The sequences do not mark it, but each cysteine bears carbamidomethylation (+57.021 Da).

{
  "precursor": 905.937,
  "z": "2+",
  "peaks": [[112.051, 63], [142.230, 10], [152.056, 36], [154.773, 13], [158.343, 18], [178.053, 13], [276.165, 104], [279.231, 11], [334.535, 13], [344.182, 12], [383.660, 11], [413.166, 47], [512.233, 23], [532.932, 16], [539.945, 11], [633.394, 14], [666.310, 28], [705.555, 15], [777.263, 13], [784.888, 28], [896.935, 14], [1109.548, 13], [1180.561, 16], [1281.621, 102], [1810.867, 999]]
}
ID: [Acetyl]-AESTVTADSKLTSSDTR, probability 0.90
Calculated monoisotopic mass: 1809.8592 Da
Explained intensity: 84%
Bond coverage: 6 of 16
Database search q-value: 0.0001
Precursor neutral mass: 1809.859 Da
Order not fixed by the main ion series: A1-E2, S3-V5, D8-L11, T12-D15, T16-R17
Fragment annotation:
y2 +TR: 276.165
y6: 666.310
y10: 1109.548
y11 +A: 1180.561
y12 +T: 1281.621
y15^2+ +STV: 784.888
b4-H2O: 413.166
b5-H2O: 512.233
precursor-H2O^2+: 896.935
precursor: 1810.867

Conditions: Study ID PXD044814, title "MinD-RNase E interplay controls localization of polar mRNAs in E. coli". The material is from Escherichia coli. Sample details: strain: chi1488 (minicell-producing); material: minicells (cell poles); extract: anti-GFP pull-down of MS2-GFP-bound RNA, on-bead tryptic digest. Proteolytic enzyme: trypsin. The measurements were made on Q Exactive Plus. The peak lists were processed by MaxQuant, which moves fragments of known charge to their 1+ m/z.